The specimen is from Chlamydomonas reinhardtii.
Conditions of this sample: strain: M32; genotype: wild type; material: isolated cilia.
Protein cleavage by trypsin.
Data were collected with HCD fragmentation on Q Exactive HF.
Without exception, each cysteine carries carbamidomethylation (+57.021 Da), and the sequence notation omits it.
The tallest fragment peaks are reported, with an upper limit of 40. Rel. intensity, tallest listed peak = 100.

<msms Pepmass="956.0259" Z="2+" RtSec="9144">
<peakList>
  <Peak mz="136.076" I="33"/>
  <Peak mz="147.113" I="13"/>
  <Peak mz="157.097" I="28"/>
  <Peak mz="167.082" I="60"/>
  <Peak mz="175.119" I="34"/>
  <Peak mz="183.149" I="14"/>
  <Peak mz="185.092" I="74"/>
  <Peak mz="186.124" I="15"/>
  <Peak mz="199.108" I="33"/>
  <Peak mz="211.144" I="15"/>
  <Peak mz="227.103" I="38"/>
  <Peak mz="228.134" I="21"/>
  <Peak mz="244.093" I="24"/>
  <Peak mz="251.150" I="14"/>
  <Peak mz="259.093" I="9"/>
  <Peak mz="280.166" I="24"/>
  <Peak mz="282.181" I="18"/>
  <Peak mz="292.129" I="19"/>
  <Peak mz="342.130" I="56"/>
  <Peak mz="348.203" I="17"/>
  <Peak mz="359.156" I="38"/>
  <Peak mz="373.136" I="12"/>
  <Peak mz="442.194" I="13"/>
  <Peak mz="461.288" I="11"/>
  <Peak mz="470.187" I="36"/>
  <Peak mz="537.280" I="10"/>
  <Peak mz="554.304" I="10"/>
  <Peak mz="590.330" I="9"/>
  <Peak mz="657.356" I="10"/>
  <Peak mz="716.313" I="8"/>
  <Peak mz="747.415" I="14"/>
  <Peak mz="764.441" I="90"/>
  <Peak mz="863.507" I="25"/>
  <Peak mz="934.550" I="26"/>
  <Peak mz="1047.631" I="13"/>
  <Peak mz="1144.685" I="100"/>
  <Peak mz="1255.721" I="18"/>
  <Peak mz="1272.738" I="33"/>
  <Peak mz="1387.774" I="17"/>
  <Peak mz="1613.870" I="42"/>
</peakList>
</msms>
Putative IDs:
- PSIPEDQPLAVPIHIER (very strong)
Modified residues: none | Elemental formula: C86H139N23O26 | Intensity explained: 84% | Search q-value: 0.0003 | Species: Chlamydomonas reinhardtii
Interpreted peaks: 157.10: a2; 167.08: b2-H2O; 175.12: y1; 183.15: int IP-CO; 185.09: b2; 199.11: int PE-CO; 211.14: int IP; 227.10: int PE; 244.09: int DQ; 251.15: int IH; 280.17: b3-H2O; 282.18: int PLA; 342.13: int PED; 348.20: int PIH; 373.14: int EDQ; 461.29: int PIHI; 470.19: int PEDQ; 537.28: y4-NH3; 554.30: y4; 590.33: int PIHIE; 747.42: y6-NH3; 764.44: y6; 863.51: y7; 934.55: y8; 1047.63: y9; 1144.69: y10; 1255.72: y11-NH3; 1272.74: y11; 1387.77: y12; 1613.87: y14